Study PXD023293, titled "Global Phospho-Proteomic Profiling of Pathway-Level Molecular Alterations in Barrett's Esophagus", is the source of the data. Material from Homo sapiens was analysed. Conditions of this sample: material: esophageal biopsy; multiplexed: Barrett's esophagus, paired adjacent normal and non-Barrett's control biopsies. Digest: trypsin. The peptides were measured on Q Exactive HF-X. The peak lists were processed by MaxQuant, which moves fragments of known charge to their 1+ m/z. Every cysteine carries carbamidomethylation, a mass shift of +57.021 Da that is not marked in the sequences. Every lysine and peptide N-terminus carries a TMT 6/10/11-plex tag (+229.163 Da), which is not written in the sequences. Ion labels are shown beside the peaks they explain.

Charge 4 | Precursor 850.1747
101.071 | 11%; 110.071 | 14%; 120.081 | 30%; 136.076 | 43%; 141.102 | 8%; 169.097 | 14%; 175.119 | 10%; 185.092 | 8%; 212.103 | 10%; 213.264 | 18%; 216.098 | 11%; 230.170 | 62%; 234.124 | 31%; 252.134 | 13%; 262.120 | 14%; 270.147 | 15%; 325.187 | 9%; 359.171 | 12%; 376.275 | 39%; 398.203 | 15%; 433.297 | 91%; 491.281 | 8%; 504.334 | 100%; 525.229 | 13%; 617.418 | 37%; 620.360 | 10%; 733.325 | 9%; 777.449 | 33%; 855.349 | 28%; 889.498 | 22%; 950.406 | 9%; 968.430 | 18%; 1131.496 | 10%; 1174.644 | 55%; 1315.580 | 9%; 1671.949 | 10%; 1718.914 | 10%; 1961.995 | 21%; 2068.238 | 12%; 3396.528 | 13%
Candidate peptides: no reliable match
Observed mass: 3396.670 Da